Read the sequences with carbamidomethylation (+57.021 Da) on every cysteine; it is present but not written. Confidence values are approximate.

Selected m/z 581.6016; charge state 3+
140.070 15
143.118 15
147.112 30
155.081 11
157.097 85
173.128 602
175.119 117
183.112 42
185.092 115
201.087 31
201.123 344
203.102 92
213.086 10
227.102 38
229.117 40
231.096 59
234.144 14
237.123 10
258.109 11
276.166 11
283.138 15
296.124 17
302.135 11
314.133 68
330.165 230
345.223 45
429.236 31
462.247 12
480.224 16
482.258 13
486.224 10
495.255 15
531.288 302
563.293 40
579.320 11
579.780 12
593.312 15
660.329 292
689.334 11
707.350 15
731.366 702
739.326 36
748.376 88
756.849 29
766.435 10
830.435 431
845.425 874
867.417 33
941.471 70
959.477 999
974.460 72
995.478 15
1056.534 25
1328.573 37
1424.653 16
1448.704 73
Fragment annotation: [(147.112, "y1"), (234.144, "y2"), (495.255, "y4"), (739.326, "y6"), (867.417, "y7"), (995.478, "y8"), (1328.573, "y11"), (756.849, "y13++"), (231.096, "b2"), (302.135, "b3"), (1448.704, "y13-CH4SO"), (213.086, "b2-H2O"), (203.102, "a2")]
Shortlist: {"TEALM(+15.99)DAQKEDFNSK": "90%"}
Modifications: oxidation on M5; Elemental formula: C72H115N19O29S; Monoisotopic mass: 1741.7829 Da; Mass error: +0.1 ppm; Matched intensity: 7%; Protein: Laminin subunit beta-2 (LAMB2, P55268); Protein positions: 1368-1382

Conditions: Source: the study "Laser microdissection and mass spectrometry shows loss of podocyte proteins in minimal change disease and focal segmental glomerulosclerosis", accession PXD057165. Species: Homo sapiens. The digest was prepared with trypsin. Acquired on Q Exactive.